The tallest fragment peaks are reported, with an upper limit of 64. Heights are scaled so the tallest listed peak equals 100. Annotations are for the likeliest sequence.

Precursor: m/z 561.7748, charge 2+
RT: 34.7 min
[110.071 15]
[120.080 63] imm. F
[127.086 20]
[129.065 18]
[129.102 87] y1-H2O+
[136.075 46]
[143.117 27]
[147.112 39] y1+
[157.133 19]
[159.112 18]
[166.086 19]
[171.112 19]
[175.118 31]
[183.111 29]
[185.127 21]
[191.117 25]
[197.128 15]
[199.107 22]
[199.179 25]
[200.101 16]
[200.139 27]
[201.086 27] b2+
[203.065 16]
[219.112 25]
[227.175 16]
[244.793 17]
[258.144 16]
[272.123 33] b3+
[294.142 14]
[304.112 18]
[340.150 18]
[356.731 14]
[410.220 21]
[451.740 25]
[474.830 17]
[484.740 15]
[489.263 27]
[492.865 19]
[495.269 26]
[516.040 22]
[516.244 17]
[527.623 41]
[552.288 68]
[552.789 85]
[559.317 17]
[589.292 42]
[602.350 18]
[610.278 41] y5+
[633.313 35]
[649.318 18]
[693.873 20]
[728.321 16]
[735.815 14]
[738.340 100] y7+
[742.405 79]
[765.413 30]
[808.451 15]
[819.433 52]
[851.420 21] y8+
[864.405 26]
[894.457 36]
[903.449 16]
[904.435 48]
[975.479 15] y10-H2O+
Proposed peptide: EAALGAGFSD[Carbamidomethyl]K
Est. probability: 65%
Not ruled out: none
Observed mass: 1121.535 Da

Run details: The biological material was derived from Homo sapiens. The digest was prepared with trypsin. Acquired on Orbitrap Fusion Lumos with HCD.